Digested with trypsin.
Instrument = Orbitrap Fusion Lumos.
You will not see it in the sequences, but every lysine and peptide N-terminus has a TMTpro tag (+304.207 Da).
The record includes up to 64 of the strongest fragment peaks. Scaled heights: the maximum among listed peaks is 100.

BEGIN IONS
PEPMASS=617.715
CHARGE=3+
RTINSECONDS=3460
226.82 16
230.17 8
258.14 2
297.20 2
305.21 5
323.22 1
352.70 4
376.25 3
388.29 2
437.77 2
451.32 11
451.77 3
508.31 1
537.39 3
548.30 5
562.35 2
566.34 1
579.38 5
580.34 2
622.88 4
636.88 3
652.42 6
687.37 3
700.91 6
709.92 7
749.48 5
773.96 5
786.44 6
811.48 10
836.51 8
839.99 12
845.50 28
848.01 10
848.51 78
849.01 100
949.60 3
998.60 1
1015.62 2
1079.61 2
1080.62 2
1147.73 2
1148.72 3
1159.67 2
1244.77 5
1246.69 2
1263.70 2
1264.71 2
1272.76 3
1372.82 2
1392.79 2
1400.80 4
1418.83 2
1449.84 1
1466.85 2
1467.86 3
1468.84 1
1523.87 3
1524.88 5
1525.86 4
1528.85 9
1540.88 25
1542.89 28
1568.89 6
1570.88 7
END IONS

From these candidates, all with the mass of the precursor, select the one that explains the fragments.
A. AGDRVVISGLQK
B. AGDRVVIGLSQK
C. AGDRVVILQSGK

AGDRVVISGLQK, choice A.

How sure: high
Explained peaks: 451.32 [y1]; 836.51 [y5]; 652.42 [y9++]; 700.91 [b11++]; 786.44 [b5-NH3]; 548.30 [b3]; 1244.77 [a10]; 579.38 [y2]; 749.48 [y4]; 305.21 [whole tag]; 352.70 [b4++]; 1272.76 [b10]; 687.37 [b4-NH3]; 636.88 [b10++]; 949.60 [y6]; 376.25 [b1]; 451.77 [b6++]; 1159.67 [b9]; 580.34 [b9++]; 562.35 [y2-NH3]; 1015.62 [b7]; 1147.73 [y8]; 508.31 [b7++]; 998.60 [b7-NH3]